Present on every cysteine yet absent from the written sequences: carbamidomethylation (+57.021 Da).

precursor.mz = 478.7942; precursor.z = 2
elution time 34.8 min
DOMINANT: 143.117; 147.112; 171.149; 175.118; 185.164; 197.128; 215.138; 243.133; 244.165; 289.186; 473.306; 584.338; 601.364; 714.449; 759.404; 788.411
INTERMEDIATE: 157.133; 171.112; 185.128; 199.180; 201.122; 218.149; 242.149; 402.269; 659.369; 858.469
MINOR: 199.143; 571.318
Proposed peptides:
- ELIQAIAAK	high, 99%
Calculated mass: 955.5702 Da; Mass error: +3.8 ppm; Bond coverage: 7 of 8; Precursor neutral mass: 955.574 Da
Assignments:
* 147.112 = y1
* 157.133 = internal-AI-CO
* 185.128 = internal-AI
* 201.122 = y2-NH3
* 215.138 = a2
* 218.149 = y2
* 242.149 = internal-IQ
* 243.133 = b2
* 289.186 = y3
* 402.269 = y4
* 473.306 = y5
* 584.338 = y6-NH3
* 601.364 = y6
* 714.449 = y7

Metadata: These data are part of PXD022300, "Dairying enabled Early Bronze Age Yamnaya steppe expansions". Sample conditions: organism: Homo sapiens; material: dental calculus (ancient). Cleaved with trypsin. Analysis was carried out on Q Exactive HF.